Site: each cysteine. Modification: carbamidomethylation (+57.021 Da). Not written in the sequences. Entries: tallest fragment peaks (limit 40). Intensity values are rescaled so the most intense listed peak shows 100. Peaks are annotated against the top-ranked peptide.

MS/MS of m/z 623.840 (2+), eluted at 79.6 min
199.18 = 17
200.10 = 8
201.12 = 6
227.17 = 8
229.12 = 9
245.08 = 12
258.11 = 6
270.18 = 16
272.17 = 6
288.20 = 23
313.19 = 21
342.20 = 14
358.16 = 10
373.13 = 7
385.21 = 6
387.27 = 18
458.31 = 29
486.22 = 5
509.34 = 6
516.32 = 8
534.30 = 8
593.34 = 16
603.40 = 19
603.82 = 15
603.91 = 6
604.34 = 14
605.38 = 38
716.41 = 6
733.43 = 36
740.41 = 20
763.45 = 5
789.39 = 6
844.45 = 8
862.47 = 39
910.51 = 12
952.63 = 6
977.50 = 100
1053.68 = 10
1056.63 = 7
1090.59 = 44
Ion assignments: 288.20 (y2 +LR) | 387.27 (y3 +V) | 458.31 (y4 +A) | 605.38 (y5 +F) | 733.43 (y6 +Q) | 862.47 (y7 +E) | 977.50 (y8 +D) | 1090.59 (y9 +L) | 270.18 (b2 +(carb)-LL) | 385.21 (b3 +D) | 716.41 (y6-17) | 201.12 (int LD-28) | 229.12 (int LD) | 245.08 (int DE) | 258.11 (int EQ) | 358.16 (int LDE) | 373.13 (int DEQ) | 486.22 (int LDEQ)
Call: (carb)-LLDEQFAVLR - secure, 99%
Mods: carbamylation on the N-terminus | Chemical formula: C56H91N15O17 | Calculated mass: 1245.6717 Da | Explained intensity: 63% | Source protein: Huntingtin-interacting protein 1-related protein (HIP1R, O75146) | Protein's organism: Homo sapiens | Observed mass: 1245.665 Da

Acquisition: The sample material stems from Homo sapiens. Conditions of this sample: strain: BT-474; material: cultured breast cancer cells; extract: full proteome, hydrophilic strong anion exchange fractionation; fraction: 12. Enzyme: trypsin. Fragmentation: HCD.